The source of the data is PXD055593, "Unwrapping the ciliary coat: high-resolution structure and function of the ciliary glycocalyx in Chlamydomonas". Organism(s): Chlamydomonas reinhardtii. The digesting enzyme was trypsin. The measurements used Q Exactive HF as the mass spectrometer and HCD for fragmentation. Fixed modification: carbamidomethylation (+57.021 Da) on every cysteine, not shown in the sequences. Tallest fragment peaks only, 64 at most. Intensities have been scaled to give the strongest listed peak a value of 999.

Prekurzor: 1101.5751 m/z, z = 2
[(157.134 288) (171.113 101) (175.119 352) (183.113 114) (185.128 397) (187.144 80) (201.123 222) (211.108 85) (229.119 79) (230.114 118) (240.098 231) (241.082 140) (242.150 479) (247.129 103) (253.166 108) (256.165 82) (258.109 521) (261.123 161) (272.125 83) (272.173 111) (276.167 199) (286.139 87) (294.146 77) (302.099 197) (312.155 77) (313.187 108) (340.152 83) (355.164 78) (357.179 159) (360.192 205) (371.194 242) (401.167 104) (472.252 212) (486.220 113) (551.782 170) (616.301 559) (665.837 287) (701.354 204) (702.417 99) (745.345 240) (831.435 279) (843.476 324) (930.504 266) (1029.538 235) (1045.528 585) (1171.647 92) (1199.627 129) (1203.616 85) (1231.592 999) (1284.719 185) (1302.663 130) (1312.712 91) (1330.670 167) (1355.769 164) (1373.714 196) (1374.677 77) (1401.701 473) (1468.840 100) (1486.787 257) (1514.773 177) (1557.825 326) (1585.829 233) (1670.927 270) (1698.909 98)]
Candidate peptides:
- SDLRPYVVDGEVALALQEVE: 0.99
Monoisotopic mass: 2201.1216 Da
Precursor mass error: +6.4 ppm
Explained intensity: 54%
Bonds covered: 12 of 19
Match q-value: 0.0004
Organism: Chlamydomonas reinhardtii
Observed mass: 2201.136 Da
Labelled peaks: b11 at 1231.592 | b9 at 1045.528 | b11 2+ at 616.301 | b13 at 1401.701 | a15 at 1557.825 | b12 2+ at 665.837 | b7 at 831.435 | b8 at 930.504 | a14 at 1486.787 | internal LQE at 371.194 | b15 at 1585.829 | b4 at 472.252 | internal PYV at 360.192 | b13 2+ at 701.354 | internal DGE at 302.099 | a13 at 1373.714 | b14 at 1514.773 | b10 2+ at 551.782 | b12 at 1330.670 | internal QEV at 357.179 | a12 at 1302.663 | y4-H2O at 486.220 | internal ALQ at 313.187 | internal VDGE at 401.167 | y2 at 247.129 | b16 at 1698.909 | internal GEV at 286.139 | internal VDG at 272.125 | internal ALA at 256.165 | y2-H2O at 229.119